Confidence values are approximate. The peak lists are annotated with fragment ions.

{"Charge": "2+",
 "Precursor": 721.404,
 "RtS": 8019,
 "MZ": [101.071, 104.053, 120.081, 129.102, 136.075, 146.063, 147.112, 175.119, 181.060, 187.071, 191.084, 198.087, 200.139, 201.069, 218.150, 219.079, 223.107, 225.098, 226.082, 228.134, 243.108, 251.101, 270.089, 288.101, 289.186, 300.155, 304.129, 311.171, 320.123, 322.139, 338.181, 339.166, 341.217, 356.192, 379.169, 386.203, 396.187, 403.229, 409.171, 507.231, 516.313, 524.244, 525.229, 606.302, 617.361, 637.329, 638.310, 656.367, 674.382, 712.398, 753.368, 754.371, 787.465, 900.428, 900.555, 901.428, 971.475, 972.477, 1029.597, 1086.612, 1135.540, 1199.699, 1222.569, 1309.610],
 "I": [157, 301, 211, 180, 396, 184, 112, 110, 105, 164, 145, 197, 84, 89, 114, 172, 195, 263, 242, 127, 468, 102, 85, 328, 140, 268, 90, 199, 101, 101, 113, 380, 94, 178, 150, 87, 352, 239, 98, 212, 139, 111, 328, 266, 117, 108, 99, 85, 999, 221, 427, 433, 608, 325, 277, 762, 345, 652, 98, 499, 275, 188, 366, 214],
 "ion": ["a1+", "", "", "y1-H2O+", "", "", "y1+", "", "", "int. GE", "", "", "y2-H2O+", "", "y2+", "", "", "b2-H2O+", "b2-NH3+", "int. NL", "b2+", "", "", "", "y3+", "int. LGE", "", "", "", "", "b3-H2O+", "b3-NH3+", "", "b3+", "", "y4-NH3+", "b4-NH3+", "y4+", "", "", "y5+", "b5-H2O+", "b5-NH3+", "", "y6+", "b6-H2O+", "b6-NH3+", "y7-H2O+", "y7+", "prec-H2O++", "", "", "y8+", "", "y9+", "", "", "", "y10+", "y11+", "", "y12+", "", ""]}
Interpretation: QNLGELIGTLNAAK
Confidence: near certain
Alternatives: none
Elemental formula: C62H108N18O21 | Calculated mass: 1440.7936 Da | Share of listed intensity explained: 49% | Bonds covered: 12 of 13 | Residues the ladder does not order: Q1-N2

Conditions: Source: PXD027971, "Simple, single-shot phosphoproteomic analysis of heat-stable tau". Species in the dataset: Macaca mulatta and Rattus norvegicus. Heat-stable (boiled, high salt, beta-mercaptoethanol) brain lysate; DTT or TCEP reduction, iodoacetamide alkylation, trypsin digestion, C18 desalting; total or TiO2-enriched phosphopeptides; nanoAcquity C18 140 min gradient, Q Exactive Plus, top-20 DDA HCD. Conditions of this sample: material: dorsolateral prefrontal cortex; time: 28.6 years of age; age group: aged; extract: heat-stable fraction, total lysate (unenriched). Digestion was done with trypsin.